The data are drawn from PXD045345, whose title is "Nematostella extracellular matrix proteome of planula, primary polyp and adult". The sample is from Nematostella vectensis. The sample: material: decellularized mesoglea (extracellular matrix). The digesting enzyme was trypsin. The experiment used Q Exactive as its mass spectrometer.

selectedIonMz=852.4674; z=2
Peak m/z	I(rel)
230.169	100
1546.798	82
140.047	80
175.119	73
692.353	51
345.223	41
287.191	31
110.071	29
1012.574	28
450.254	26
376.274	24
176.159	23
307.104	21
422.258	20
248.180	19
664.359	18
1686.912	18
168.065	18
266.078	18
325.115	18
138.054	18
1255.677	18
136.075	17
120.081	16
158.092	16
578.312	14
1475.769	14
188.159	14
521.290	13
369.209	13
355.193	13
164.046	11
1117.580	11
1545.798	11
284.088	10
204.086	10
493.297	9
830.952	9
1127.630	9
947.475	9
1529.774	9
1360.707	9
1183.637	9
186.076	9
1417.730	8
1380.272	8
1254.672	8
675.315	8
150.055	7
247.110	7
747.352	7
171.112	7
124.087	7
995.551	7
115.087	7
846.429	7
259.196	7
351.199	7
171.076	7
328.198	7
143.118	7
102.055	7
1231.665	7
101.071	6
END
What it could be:
  [TMT6plex]-GYAGNPGTLGLEGLR, almost certain, 99%
Modifications: a TMT 6/10/11-plex tag on the N-terminus | Molecular formula: C72[13C]4H123N20[15N]O23 | Error: -0.2 ppm | Protein match: Fibrillar collagen NC1 domain-containing protein (NEMVEDRAFT_v1g205652, A7S288) | Position in protein: 946-960
Peak labels:
m/z 102.055: Imm-E
m/z 136.075: Imm-Y
m/z 158.092: y1-NH3
m/z 175.119: y1
m/z 230.169: cleaved tag
m/z 259.196: a1
m/z 287.191: b1
m/z 328.198: y3-NH3
m/z 345.223: y3
m/z 422.258: a2
m/z 450.254: b2
m/z 493.297: a3
m/z 521.290: b3
m/z 578.312: b4
m/z 664.359: a5
m/z 692.353: b5
m/z 846.429: b7
m/z 947.475: b8
m/z 995.551: y10-NH3
m/z 1012.574: y10
m/z 1117.580: b10
m/z 1183.637: y12
m/z 1254.672: y13
m/z 1417.730: y14